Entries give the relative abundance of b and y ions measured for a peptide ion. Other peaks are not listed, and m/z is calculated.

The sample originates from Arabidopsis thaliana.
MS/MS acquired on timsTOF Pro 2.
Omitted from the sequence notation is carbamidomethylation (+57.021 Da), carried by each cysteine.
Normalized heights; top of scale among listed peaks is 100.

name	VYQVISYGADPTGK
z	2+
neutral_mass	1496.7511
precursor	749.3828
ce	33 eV
ProductMz      Int.     label
=============================
  391.198        54        b3
  402.235        85        y4
  490.266        41        b4
  517.262        72        y5
  588.299        75        y6
  645.320        15        y7
  690.382        39        b6
  808.384       100        y8
  895.416        18        y9
 1008.500        61       y10
 1107.568        61       y11
 1235.627        24       y12

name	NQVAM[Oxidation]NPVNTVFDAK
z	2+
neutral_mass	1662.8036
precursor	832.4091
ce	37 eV
ProductMz      Int.     label
=============================
  243.109        30        b2
  333.177       100        y3
  342.177        64        b3
  480.245        61        y4
  560.250        63        b5
  579.314        59        y5
  674.293        48        b6
  680.361        16        y6
  794.404        13        y7
  893.473        28        y8
  990.525        49        y9
 1085.504        33       b10
 1104.568        47       y10
 1184.573        33       b11
 1251.604        43       y11
 1322.641        20       y12
 1421.709        14       y13

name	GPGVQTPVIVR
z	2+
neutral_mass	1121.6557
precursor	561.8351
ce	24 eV
ProductMz      Int.     label
=============================
  274.187         5        y2
  311.171        69        b4
  387.271        44        y3
  439.230        55        b5
  540.278        47        b6
  583.393        43        y5
  684.440        66        y6
  812.499       100        y7
  849.483        50        b9

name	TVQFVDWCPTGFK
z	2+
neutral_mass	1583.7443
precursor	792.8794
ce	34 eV
ProductMz      Int.     label
=============================
  329.182        74        b3
  351.203        55        y3
  476.250        65        b4
  549.303        39        y5
  575.319        39        b5
  709.334        75        y6
  895.413        58        y7
 1010.440       100        y8
 1036.456        49        b8
 1109.508        29        y9
 1256.577        64       y10
 1384.635        16       y11

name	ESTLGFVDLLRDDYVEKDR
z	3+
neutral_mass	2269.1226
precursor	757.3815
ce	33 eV
ProductMz      Int.     label
=============================
  318.130        62        b3
  418.241        46        y3
  431.214        46        b4
  547.283        49        y4
  598.289        43     y9 2+
  768.886        50    y12 2+
  891.955       100    y14 2+
  920.465        75    y15 2+
  977.007        19    y16 2+
 1027.531        49    y17 2+

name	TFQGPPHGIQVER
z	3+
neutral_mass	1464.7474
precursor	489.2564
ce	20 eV
ProductMz      Int.     label
=============================
  249.123        41        b2
  377.182        25        b3
  419.730        21     y7 2+
  434.203        34        b4
  516.783        76     y9 2+
  531.256        29        b5
  531.289        25        y4
  545.294        59    y10 2+
  609.323       100    y11 2+
  682.857        37    y12 2+
  701.394        39        y6
  822.389         9        b8
  838.453        42        y7
  935.473        20        b9
  935.506        38        y8
 1032.558        12        y9
 1089.580         7       y10

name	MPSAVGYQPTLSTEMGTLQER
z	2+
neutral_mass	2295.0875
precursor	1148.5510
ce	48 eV
ProductMz      Int.     label
=============================
  304.162        54        y2
  387.170        69        b4
  703.373        49        y6
  706.323        98        b7
  834.381       100        b8
  963.456        72        y8
 1064.504        95        y9
 1145.566        70       b11
 1151.536        30       y10
 1264.620        39       y11
 1462.688        59       b14
 1462.721        44       y13
 1590.779        45       y14

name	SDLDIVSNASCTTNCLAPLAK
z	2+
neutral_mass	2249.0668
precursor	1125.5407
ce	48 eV
ProductMz      Int.     label
=============================
  218.150       100        y2
  428.287        46        y4
  431.177        97        b4
  499.324       100        y5
  544.261        73        b5
  643.330        98        b6
  886.482        47        y8
  915.442        91        b9
  987.529        91        y9
 1002.474        59       b10
 1248.608        23       y11
 1263.552        62       b12
 1520.720        34       y14

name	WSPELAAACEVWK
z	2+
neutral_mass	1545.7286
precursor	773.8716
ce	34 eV
ProductMz      Int.     label
=============================
  333.192       100        y2
  500.214        93        b4
  561.303        68        y4
  613.298        55        b5
  684.335        25        b6
  721.334        51        y5
  755.372        40        b7
  792.371        72        y6
  863.408        76        y7
  934.445        74        y8
 1047.529        61        y9
 1176.572        35       y10
 1214.551        32       b11
 1273.625        41       y11

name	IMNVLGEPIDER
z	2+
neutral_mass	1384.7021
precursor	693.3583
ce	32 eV
ProductMz      Int.     label
=============================
  359.175        31        b3
  458.243        32        b4
  571.327        83        b5
  628.349        36        b6
  629.325        71        y5
  758.368        65        y6
  815.389       100        y7
  928.473        66        y8
 1027.542        40        y9
 1082.555        58       b10
 1141.585        93       y10

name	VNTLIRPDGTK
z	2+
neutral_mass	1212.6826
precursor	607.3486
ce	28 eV
ProductMz      Int.     label
=============================
  214.119        56        b2
  673.363        97        y6
  697.436        94        b6
  786.447       100        y7
  899.531        98        y8
  909.515        81        b8
  966.537       100        b9
 1000.579        40        y9
 1067.584        83       b10
 1114.621        90       y10

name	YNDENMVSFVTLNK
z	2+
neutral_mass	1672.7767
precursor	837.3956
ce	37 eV
ProductMz      Int.     label
=============================
  278.114        69        b2
  393.140        72        b3
  475.287        62        y4
  574.356        44        y5
  636.226       100        b5
  721.424        41        y6
  767.266        81        b6
  808.456        36        y7
  866.335        46        b7
  907.525        99        y8
 1038.565        76        y9
 1152.608        53       y10
 1199.504        14       b10
 1281.651        56       y11
 1396.678        57       y12

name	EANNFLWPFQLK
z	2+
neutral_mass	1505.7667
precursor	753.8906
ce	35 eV
ProductMz      Int.     label
=============================
  315.130        68        b3
  429.173       100        b4
  576.241        96        b5
  632.377       100        y5
  689.325        90        b6
  818.456        69        y6
  931.540        61        y7
 1078.608        91        y8